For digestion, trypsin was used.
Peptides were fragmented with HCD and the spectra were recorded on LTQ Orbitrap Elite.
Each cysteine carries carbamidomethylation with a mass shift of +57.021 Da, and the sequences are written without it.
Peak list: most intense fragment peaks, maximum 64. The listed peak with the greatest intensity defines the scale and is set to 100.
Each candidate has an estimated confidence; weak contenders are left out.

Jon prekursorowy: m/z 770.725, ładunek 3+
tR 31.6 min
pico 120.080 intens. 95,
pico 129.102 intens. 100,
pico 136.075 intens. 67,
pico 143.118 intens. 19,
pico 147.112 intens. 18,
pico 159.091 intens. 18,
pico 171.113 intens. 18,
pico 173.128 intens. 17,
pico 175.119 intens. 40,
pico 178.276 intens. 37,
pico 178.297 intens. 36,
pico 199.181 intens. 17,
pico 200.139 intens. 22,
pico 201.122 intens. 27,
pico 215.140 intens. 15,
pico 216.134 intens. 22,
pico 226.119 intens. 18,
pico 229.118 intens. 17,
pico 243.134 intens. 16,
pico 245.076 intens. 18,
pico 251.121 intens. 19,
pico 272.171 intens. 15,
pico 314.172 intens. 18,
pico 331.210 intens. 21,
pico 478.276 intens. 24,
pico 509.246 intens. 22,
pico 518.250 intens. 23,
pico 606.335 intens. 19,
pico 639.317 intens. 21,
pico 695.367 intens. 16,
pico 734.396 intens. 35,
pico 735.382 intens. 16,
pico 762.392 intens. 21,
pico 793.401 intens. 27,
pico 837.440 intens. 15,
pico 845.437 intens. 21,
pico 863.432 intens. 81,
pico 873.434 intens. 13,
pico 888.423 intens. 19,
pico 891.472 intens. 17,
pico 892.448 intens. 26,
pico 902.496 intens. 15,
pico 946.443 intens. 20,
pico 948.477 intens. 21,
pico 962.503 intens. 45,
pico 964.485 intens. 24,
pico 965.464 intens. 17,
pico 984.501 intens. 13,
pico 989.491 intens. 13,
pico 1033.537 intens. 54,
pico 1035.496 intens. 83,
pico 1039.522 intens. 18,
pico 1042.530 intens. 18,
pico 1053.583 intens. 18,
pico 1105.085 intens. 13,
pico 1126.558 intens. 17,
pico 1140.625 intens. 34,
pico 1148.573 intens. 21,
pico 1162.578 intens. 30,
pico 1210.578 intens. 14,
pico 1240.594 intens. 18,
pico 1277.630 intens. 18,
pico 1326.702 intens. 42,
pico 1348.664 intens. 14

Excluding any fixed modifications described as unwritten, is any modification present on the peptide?
No reportable modification.

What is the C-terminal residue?
Arginine, symbol R.

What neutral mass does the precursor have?
From (m/z − 1.00728) × 3 we get 2309.153 Da.

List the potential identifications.
* FREMLDATALEAVEQQFGVR (almost certain, 99%)

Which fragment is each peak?
- y1, 175.12
- y3, 331.21
- y4, 478.28
- y5, 606.34
- y6, 734.40
- y7, 863.43
- y8, 962.50
- y9, 1033.54
- y10, 1162.58
- b9, 1035.50
- b9²⁺, 518.25
- b10, 1148.57
- b11, 1277.63
- b11²⁺, 639.32
- b12, 1348.66
- y7-H2O, 845.44
- b8-H2O, 946.44
- b9-H2O²⁺, 509.25
- int. AV-CO, 143.12
- int. AV, 171.11
- int. LD-CO, 201.12
- int. LE-CO, 215.14
- int. LD, 229.12
- int. LE, 243.13
- int. ALE, 314.17
- imm. F, 120.08

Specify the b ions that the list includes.
b9, b10, b11 and b12.

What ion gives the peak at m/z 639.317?
For m/z 639.317, the assignment is b11²⁺: the first 11 residues (FREMLDATALE), charge 2+.

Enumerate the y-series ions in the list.
y1, y3, y4, y5, y6, y7, y8, y9 and y10.